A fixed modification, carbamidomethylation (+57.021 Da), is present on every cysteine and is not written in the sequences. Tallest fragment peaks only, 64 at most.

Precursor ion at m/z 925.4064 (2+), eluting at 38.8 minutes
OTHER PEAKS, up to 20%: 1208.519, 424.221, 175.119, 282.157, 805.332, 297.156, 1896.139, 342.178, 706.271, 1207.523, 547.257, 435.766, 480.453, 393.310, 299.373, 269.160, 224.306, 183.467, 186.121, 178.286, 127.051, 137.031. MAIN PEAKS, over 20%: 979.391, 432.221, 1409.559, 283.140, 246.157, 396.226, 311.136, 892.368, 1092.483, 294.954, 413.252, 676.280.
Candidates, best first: {"LGNGVSDDLSSEEDGEAR": "99%"}
Calculated monoisotopic mass: 1848.7973 Da
Precursor error: +0.5 ppm
Bond coverage: 12 of 17
Organism: Homo sapiens
Precursor neutral mass: 1848.798 Da
Fragment annotation: 979.391 y9; 432.221 y4; 1409.559 y13; 246.157 y2; 892.368 y8; 1092.483 y10; 676.280 y6; 424.221 b5-NH3; 175.119 y1; 805.332 y7; 342.178 b4; 1207.523 y11; 547.257 y5

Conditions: The biological source of the sample is Homo sapiens. Digestion enzyme: trypsin. Peptides were fragmented with HCD.